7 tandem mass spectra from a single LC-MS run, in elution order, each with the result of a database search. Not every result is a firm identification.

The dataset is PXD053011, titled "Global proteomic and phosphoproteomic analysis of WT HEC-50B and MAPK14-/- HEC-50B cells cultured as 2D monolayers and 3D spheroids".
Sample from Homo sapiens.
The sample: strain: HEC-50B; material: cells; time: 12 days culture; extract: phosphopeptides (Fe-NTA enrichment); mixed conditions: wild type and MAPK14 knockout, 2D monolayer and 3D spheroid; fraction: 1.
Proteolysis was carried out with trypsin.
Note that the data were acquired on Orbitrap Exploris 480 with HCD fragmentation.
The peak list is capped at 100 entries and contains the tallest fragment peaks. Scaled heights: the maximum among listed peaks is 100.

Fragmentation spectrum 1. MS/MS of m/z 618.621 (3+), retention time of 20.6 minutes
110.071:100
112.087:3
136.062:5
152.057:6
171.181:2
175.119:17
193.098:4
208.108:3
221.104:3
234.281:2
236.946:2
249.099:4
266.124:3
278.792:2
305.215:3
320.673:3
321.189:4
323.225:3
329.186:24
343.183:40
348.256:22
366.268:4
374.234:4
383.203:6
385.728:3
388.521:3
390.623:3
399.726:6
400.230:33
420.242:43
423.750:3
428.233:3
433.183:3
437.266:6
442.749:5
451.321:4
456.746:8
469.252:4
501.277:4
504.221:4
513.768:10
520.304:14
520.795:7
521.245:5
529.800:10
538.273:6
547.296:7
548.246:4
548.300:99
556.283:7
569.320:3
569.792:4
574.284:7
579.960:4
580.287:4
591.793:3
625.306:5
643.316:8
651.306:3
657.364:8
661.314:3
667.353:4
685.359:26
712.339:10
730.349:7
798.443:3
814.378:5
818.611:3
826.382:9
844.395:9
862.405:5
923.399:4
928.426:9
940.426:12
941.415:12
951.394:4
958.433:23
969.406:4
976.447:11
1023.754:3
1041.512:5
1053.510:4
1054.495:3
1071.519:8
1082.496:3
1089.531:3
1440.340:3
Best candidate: (+304.21)-DQHLNNSSSS(+79.97)PQR [75%] or (+304.21)-DQHLNNSS(+79.97)SSPQR [20%]
The peaks do not settle the modification site.
Species: Homo sapiens
Precursor neutral mass: 1852.841 Da
Peaks accounted for under the best match:
110.071,imm(H)
112.087,imm(R-NH3)
175.119,y1
266.124,int QH
305.215,whole tag
343.183,b3²⁺
383.203,y3-NH3
399.726,b4²⁺
400.230,y3
420.242,b1
456.746,b5²⁺
469.252,y4-H3PO4
513.768,b6²⁺
520.304,a2
548.300,b2
556.283,y5-H3PO4
591.793,b8-H2O²⁺
643.316,y6-H3PO4
657.364,a3
667.353,b3-H2O
685.359,b3
730.349,y7-H3PO4
798.443,b4
844.395,y8-H3PO4
958.433,y9-H3PO4
1071.519,y10-H3PO4

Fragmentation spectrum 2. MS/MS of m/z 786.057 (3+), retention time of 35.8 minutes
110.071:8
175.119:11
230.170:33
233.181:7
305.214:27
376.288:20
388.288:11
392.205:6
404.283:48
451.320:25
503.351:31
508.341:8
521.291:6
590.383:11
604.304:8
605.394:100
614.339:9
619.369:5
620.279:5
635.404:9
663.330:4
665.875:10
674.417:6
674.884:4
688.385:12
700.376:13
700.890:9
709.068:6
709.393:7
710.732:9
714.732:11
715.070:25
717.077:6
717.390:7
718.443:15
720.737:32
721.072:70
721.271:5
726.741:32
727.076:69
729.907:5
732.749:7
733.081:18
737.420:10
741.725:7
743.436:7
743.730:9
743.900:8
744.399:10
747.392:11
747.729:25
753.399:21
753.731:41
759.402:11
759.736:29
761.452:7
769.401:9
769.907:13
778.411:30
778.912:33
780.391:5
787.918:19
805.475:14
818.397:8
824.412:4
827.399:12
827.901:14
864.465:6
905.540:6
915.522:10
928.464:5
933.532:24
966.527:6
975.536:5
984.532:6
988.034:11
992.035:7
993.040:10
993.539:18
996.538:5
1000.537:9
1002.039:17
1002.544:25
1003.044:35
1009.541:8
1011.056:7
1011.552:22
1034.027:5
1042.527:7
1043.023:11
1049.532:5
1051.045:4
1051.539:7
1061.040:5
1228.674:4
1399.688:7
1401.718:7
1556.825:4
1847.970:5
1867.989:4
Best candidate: (+304.21)-VVSQSQPGSRS(+79.97)SS(+79.97)PGK(+304.21) [75%] or (+304.21)-VVSQSQPGSRSS(+79.97)S(+79.97)PGK(+304.21) [15%]
The peaks do not settle the modification site.
Species: Homo sapiens
Precursor neutral mass: 2355.149 Da
Peaks accounted for under the best match:
305.214,whole tag
376.288,a1
404.283,b1
451.320,y1
503.351,b2
508.341,y2
590.383,b3
605.394,y3
663.330,y10-H3PO4²⁺
665.875,b10²⁺
674.417,y4-H3PO4
718.443,b4
743.900,b12-H3PO4²⁺
744.399,b12-H3PO4²⁺ iso1
753.399,precursor-H3PO4³⁺
753.731,precursor-H3PO4³⁺ iso1
761.452,y5-H3PO4
805.475,b5
827.399,b13-H3PO4²⁺
827.901,b13-H3PO4²⁺ iso1
905.540,a6
915.522,b6-H2O
933.532,b6

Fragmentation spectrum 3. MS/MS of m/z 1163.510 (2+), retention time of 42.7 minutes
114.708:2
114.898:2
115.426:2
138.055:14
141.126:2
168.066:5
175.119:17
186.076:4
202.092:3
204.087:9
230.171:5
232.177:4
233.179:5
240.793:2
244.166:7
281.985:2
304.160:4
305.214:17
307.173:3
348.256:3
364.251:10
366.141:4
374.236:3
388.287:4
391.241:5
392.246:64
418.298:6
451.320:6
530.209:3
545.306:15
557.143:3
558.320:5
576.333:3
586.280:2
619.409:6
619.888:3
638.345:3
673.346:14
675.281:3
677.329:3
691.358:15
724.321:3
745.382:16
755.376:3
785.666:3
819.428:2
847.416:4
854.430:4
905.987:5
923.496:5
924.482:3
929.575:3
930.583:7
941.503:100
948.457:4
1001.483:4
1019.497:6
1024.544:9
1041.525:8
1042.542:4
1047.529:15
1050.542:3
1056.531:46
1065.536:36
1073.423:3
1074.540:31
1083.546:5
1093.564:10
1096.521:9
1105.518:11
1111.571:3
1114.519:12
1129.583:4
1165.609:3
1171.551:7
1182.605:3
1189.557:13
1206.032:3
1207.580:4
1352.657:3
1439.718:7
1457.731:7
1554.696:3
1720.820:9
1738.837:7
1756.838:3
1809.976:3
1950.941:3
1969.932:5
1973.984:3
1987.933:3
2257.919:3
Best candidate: (+304.21)-SPSDS(+79.97)STAST(+79.97)PVAEQIER [40%] or (+304.21)-SPSDSS(+79.97)TAST(+79.97)PVAEQIER [25%] or (+304.21)-SPSDSST(+79.97)AST(+79.97)PVAEQIER [10%] or (+304.21)-SPSDS(+79.97)STAS(+79.97)TPVAEQIER [10%] or other [15%]
The peaks do not settle the modification site.
Species: Homo sapiens
Precursor neutral mass: 2325.005 Da
Peaks accounted for under the best match:
175.119,y1
304.160,y2
305.214,whole tag
364.251,a1
392.246,b1
545.306,y4
558.320,b3-H2O
576.333,b3
673.346,b4-H2O
691.358,b4
745.382,y6
847.416,b6-H3PO4
923.496,y8-H2O
924.482,y8-NH3
941.503,y8
948.457,b7-H3PO4
1019.497,b8-H3PO4
1024.544,y9-H3PO4
1111.571,y10-H3PO4
1114.519,precursor-H3PO4²⁺
1182.605,y11-H3PO4
1554.696,b13-H3PO4

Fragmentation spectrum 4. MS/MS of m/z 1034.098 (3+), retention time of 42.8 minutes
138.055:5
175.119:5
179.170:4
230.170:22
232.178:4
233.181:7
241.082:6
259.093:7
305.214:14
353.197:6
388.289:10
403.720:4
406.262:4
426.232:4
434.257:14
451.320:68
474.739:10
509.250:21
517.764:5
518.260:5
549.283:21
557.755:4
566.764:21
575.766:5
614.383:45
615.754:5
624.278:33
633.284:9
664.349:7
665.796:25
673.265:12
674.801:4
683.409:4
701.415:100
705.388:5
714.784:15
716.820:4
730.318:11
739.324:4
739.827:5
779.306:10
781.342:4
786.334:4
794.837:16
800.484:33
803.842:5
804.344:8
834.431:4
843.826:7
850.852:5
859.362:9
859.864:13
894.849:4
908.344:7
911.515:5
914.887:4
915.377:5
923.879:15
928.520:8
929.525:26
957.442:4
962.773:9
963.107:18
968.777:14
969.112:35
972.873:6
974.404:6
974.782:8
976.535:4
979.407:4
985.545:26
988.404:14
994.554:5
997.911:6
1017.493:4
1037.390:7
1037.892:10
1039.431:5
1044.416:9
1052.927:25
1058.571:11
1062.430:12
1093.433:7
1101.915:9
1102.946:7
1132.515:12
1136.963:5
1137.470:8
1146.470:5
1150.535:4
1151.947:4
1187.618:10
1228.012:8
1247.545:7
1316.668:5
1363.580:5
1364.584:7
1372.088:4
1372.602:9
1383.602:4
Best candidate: (+304.21)-EDRENS(+79.97)DDT(+79.97)EEEEEEVSYK(+304.21) [99%]
Formula: C108[13C]14H190N26[15N]4O59P2
Species: Homo sapiens
Precursor neutral mass: 3099.272 Da
Peaks accounted for:
241.082,int EE-H2O
259.093,int EE
305.214,whole tag
353.197,b3²⁺
406.262,a1
434.257,b1
451.320,y1
474.739,b5²⁺
509.250,b6-H3PO4²⁺
549.283,b2
566.764,b7-H3PO4²⁺
614.383,y2
615.754,b7²⁺
624.278,b8-H3PO4²⁺
673.265,b8²⁺
683.409,y3-H2O
701.415,y3
705.388,b3
714.784,b9-H3PO4²⁺
779.306,b10-H3PO4²⁺
800.484,y4
834.431,b4
843.826,b11-H3PO4²⁺
908.344,b12-H3PO4²⁺
911.515,y5-H2O
929.525,y5
972.873,b13-H3PO4²⁺
1017.493,b6-H3PO4
1037.390,b14-H3PO4²⁺
1037.892,b14-H3PO4²⁺ iso1
1058.571,y6
1101.915,b15-H3PO4²⁺
1132.515,b7-H3PO4
1187.618,y7
1247.545,b8-H3PO4
1316.668,y8

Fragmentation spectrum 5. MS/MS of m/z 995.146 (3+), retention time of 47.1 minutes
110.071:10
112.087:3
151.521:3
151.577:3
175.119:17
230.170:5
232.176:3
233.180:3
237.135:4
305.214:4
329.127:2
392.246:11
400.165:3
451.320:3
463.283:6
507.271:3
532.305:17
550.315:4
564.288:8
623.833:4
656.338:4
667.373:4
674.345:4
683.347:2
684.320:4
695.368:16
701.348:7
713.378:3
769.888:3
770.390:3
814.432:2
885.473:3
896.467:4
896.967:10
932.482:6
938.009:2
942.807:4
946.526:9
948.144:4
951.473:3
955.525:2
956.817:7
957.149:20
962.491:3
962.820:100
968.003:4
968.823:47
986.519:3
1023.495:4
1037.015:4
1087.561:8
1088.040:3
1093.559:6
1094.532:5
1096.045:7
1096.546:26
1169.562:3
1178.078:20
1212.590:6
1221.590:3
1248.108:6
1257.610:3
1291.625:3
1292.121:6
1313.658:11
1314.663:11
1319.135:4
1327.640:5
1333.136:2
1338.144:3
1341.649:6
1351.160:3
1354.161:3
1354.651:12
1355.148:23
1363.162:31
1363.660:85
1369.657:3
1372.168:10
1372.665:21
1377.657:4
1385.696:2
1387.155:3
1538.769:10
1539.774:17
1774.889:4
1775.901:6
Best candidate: (+304.21)-SAS(+79.97)YPC(+57.02)AAPRPGAPETTALHGGFQR [99%]
Formula: C120[13C]7H197N36[15N]2O41PS
Species: Homo sapiens
Precursor neutral mass: 2982.416 Da
Peaks accounted for:
110.071,imm(H)
112.087,imm(R-NH3)
175.119,y1
305.214,whole tag
329.127,int PC(+57.02)A
392.246,b1
400.165,int PC(+57.02)AA
463.283,b2
507.271,y4
532.305,b3-H3PO4
564.288,y5
674.345,b10-H3PO4²⁺
684.320,y6-NH3
695.368,b4-H3PO4
701.348,y6
769.888,y15²⁺
770.390,y15²⁺ iso1
814.432,y7
885.473,y8
896.467,y17²⁺
962.491,precursor-H3PO4³⁺
986.519,y9
1023.495,b7-H3PO4
1087.561,y10
1094.532,b8-H3PO4
1096.045,y21²⁺
1313.658,y12
1314.663,y12 iso1
1538.769,y15
1539.774,y15 iso1
1774.889,y17-NH3
1775.901,y17-NH3 iso1

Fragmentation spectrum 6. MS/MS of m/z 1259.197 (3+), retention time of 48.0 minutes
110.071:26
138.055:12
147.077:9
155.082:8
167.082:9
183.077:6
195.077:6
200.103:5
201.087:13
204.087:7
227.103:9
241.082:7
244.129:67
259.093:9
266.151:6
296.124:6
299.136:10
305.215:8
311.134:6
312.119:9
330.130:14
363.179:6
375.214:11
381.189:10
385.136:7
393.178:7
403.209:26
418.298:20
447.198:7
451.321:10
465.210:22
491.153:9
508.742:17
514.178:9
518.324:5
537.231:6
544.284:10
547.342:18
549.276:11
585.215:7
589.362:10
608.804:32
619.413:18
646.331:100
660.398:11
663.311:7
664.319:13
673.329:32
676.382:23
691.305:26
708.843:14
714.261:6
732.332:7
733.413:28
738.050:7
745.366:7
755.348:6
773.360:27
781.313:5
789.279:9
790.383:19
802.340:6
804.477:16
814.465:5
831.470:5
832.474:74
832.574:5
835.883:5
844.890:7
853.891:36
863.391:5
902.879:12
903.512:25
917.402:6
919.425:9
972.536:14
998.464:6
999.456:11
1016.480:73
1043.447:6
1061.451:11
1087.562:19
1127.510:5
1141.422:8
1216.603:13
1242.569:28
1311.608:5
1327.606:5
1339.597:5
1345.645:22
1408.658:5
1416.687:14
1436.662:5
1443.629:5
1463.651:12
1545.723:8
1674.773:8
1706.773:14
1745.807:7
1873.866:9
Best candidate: (+304.21)-LEEGVAS(+79.97)DEEAEEAQPGSGPS(+79.97)PEPEGSPPAHPQ [95%]
Formula: C146[13C]7H234N38[15N]2O67P2
Species: Homo sapiens
Precursor neutral mass: 3774.569 Da
Peaks accounted for:
110.071,imm(H)
147.077,y1
155.082,int PG
183.077,int EA-H2O
200.103,int AQ
201.087,int EA
227.103,y2-NH3
241.082,int EE-H2O
244.129,y2
259.093,int EE
266.151,int PPA
299.136,int PGSG
305.215,whole tag
312.119,int EEA-H2O
330.130,int EEA
363.179,y3-H2O
381.189,y3
403.209,int PPAH
418.298,b1
491.153,int PS(+79.97)PE
508.742,y10²⁺
547.342,b2
549.276,y5
646.331,y6
676.382,b3
733.413,b4
773.360,y8-NH3
790.383,y8
804.477,a5
814.465,b5-H2O
832.474,b5
853.891,y18-H3PO4²⁺
902.879,y18²⁺
903.512,b6
919.425,y9
972.536,b7-H3PO4
998.464,y10-H2O
999.456,y10-NH3
1016.480,y10
1087.562,b8-H3PO4
1127.510,y11-H2O
1216.603,b9-H3PO4
1242.569,y12
1311.608,y13-H3PO4
1345.645,b10-H3PO4
1408.658,y14-H3PO4
1416.687,b11-H3PO4
1443.629,b10
1545.723,b12-H3PO4
1674.773,b13-H3PO4
1706.773,y18-H3PO4
1745.807,b14-H3PO4
1873.866,b15-H3PO4

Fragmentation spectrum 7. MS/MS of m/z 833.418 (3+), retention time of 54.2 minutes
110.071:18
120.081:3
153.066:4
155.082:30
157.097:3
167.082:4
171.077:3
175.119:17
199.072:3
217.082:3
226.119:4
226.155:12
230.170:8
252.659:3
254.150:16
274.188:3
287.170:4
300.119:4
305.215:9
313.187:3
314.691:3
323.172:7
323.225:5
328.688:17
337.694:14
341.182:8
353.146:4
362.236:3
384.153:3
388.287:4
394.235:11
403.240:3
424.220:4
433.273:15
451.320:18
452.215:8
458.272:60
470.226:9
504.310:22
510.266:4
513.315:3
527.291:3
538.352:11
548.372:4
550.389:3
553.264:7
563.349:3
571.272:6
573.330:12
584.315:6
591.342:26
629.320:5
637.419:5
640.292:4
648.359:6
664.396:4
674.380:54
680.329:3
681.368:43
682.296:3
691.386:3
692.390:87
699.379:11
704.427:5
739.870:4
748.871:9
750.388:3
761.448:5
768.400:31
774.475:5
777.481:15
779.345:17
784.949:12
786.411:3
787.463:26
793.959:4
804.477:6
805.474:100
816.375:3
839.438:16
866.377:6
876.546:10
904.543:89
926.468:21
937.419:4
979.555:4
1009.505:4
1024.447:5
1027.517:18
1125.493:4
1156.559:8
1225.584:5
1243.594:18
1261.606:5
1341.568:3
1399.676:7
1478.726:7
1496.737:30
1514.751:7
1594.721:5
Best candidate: (+304.21)-GAASTLVPGVSETSASPGS(+79.97)PSVR [99%]
Formula: C96[13C]7H174N27[15N]2O40P
Species: Homo sapiens
Precursor neutral mass: 2497.232 Da
Peaks accounted for:
155.082,int PG
157.097,int GV
175.119,y1
199.072,int SE-H2O
217.082,int SE
254.150,int VPG
274.188,y2
305.215,whole tag
341.182,int PGVS
362.236,b1
433.273,b2
458.272,y4
470.226,int PGVSE
504.310,b3
527.291,y5-H3PO4
563.349,a4
571.272,int PGVSET
573.330,b4-H2O
584.315,y6-H3PO4
591.342,b4
664.396,a5
674.380,b5-H2O
681.368,y7-H3PO4
682.296,y6
692.390,b5
748.871,y16-H3PO4²⁺
768.400,y8-H3PO4
777.481,a6
779.345,y7
787.463,b6-H2O
805.474,b6
839.438,y9-H3PO4
866.377,y8
876.546,a7
904.543,b7
926.468,y10-H3PO4
937.419,y9
1024.447,y10
1027.517,y11-H3PO4
1125.493,y11
1156.559,y12-H3PO4
1243.594,y13-H3PO4
1341.568,y13
1399.676,y15-H3PO4
1496.737,y16-H3PO4
1594.721,y16